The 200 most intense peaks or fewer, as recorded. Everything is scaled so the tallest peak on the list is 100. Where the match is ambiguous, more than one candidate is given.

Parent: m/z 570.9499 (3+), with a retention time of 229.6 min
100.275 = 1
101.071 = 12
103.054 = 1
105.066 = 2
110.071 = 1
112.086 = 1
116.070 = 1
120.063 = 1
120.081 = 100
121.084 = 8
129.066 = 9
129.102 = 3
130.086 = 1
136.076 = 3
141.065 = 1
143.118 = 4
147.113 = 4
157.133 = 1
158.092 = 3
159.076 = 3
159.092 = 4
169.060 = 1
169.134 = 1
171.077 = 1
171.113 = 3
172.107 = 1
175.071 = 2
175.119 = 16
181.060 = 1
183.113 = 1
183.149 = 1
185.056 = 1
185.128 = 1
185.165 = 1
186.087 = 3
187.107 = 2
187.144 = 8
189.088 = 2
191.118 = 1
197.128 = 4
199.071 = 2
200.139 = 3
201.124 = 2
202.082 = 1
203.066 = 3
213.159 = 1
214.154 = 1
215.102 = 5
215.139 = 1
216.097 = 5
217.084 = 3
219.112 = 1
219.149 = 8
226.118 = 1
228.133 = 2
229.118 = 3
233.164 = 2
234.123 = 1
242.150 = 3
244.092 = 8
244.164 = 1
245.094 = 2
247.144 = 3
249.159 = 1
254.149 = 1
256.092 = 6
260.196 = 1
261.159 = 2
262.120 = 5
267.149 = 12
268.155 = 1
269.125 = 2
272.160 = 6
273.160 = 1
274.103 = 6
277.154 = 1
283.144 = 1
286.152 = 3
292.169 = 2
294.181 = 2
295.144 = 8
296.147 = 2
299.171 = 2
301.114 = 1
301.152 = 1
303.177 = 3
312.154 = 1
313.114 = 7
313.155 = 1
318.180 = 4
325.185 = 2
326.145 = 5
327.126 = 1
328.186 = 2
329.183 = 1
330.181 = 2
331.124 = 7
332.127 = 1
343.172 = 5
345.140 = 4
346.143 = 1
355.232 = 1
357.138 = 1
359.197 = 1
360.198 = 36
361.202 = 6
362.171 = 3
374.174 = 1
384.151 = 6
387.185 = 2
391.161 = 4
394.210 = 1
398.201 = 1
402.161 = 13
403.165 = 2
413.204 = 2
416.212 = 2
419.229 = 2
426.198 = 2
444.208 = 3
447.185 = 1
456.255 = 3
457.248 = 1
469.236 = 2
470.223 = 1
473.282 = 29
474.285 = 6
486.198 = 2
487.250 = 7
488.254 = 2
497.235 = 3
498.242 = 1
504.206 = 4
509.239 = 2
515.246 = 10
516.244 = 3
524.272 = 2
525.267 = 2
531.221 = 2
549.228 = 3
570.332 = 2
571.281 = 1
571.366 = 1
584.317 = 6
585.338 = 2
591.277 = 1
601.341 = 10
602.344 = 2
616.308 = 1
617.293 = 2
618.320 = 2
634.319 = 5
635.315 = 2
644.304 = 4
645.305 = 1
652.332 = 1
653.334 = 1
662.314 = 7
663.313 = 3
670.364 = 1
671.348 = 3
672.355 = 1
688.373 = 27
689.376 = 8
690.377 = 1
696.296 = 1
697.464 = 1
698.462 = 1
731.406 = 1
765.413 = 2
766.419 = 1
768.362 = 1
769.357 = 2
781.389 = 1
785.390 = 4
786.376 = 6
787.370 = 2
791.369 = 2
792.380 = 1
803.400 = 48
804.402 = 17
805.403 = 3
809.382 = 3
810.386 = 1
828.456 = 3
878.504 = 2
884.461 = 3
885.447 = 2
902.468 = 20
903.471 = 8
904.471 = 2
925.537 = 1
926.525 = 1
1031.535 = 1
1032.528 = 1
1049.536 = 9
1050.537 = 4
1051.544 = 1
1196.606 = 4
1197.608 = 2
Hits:
1. AGDTGIFFVDSQLGQR (90%)
PTMs: none
Chemical formula: C75H115N21O25
Monoisotopic mass: 1709.8373 Da
Precursor error: -5.5 ppm
Intensity explained: 79%
Backbone bonds with an ion: 14 of 15
Measured neutral mass: 1709.828 Da
Annotation:
a2: 101.071
imm(R-NH3): 112.086
imm(F): 120.081
imm(F) isotope: 121.084
b2: 129.066
int. TG-H2O: 141.065
int. GI-CO: 143.118
y1-NH3: 158.092
int. TG: 159.076
int. GI: 171.113
int. DS-CO: 175.071
y1: 175.119
int. DS-H2O: 185.056
int. GQ: 186.087
int. VD-CO: 187.107
int. DS: 203.066
int. QL-CO: 214.154
int. VD: 215.102
a3: 216.097
int. FV-CO: 219.149
int. IF-CO: 233.164
int. QL: 242.150
b3: 244.092
b3 isotope: 245.094
int. FV: 247.144
int. TGI-H2O: 254.149
int. GDT-H2O: 256.092
int. IF: 261.159
int. FF-CO: 267.149
int. FF-CO isotope: 268.155
int. TGI: 272.160
int. TGI isotope: 273.160
int. GDT: 274.103
y2-NH3: 286.152
int. FF: 295.144
int. FF isotope: 296.147
int. QLG: 299.171
y2: 303.177
int. DSQ-H2O: 313.114
int. GIF: 318.180
b4-H2O: 327.126
int. SQL: 329.183
int. DSQ: 331.124
int. DSQ isotope: 332.127
y3-NH3: 343.172
b4: 345.140
b4 isotope: 346.143
y3: 360.198
y3 isotope: 361.202
int. FVD: 362.171
b5-H2O: 384.151
int. DTGI: 387.185
int. FFV: 394.210
b5: 402.161
b5 isotope: 403.165
int. TGIF: 419.229
int. DSQL: 444.208
y4-NH3: 456.255
y4: 473.282
y4 isotope: 474.285
a6: 487.250
a6 isotope: 488.254
b6-H2O: 497.235
b6-H2O isotope: 498.242
int. FFVD: 509.239
b6: 515.246
b6 isotope: 516.244
y9^2+: 525.267
y5-NH3: 584.317
y5: 601.341
y5 isotope: 602.344
a7: 634.319
b7-H2O: 644.304
b7-H2O isotope: 645.305
b7: 662.314
b7 isotope: 663.313
y6-H2O: 670.364
y6-NH3: 671.348
y6-NH3 isotope: 672.355
y6: 688.373
y6 isotope: 689.376
y6 2nd isotope: 690.377
a8: 781.389
y7-H2O: 785.390
y7-NH3: 786.376
b8-H2O: 791.369
b8-H2O isotope: 792.380
y7: 803.400
y7 isotope: 804.402
y7 2nd isotope: 805.403
b8: 809.382
b8 isotope: 810.386
y8-H2O: 884.461
y8-NH3: 885.447
y8: 902.468
y8 isotope: 903.471
y8 2nd isotope: 904.471
y9-H2O: 1031.535
y9: 1049.536
y9 isotope: 1050.537
y9 2nd isotope: 1051.544
y10: 1196.606
y10 isotope: 1197.608

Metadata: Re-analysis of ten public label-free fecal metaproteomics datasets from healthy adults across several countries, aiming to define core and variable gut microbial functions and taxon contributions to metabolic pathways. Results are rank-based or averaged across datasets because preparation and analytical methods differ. Fecal samples from existing datasets; LC-MS/MS data-dependent label-free acquisition on Orbitrap instruments, no subcellular or offline peptide fractionation; preparation per original studies. Experimental condition: organism: human gut metagenome; material: feces; clinical group: healthy. Proteolysis: trypsin. Fragmentation: HCD; instrument: orbitrap.